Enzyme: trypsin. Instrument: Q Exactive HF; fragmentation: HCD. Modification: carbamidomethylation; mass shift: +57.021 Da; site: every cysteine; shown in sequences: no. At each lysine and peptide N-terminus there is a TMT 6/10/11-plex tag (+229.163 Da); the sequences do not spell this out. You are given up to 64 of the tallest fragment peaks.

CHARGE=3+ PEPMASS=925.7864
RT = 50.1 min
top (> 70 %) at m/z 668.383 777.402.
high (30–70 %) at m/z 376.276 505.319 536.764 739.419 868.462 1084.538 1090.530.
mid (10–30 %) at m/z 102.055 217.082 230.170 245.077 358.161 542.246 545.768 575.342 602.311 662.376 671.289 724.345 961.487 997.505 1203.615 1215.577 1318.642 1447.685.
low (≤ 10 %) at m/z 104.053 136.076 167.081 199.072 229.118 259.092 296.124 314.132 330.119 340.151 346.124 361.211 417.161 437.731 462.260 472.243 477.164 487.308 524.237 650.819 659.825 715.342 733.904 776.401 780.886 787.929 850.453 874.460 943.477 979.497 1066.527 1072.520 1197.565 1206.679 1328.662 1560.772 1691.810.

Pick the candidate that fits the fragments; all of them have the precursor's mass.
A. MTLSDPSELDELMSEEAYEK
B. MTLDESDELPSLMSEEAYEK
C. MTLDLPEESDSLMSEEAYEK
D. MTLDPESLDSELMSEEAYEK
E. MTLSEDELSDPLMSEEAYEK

The answer is A, MTLSDPSELDELMSEEAYEK. b and y ions matched to peaks: 22 for A, 15 for B, 15 for C, 16 for D and 16 for E.

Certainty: almost certain, 99%
Marked peaks: 102.055 imm. E | 104.053 imm. M | 136.076 imm. Y | 199.072 internal-SE-H2O | 217.082 internal-SE | 229.118 internal-LD | 230.170 cleaved tag | 245.077 internal-DE | 259.092 internal-EE | 340.151 internal-ELD-H2O | 346.124 internal-SEE | 358.161 internal-ELD | 361.211 b1 | 376.276 y1 | 417.161 internal-SEEA | 462.260 b2 | 477.164 internal-MSEE | 487.308 y2-H2O | 505.319 y2 | 542.246 internal-PSELD | 575.342 b3 | 662.376 b4 | 668.383 y3 | 671.289 internal-PSELDE | 739.419 y4 | 777.402 b5 | 850.453 y5-H2O | 868.462 y5 | 874.460 b6 | 943.477 b7-H2O | 961.487 b7 | 979.497 y6-H2O | 997.505 y6 | 1066.527 y7-H2O | 1072.520 b8-H2O | 1084.538 y7 | 1090.530 b8 | 1197.565 y8-H2O | 1203.615 b9 | 1215.577 y8 | 1318.642 b10 | 1328.662 y9 | 1447.685 b11 | 1560.772 b12 | 1691.810 b13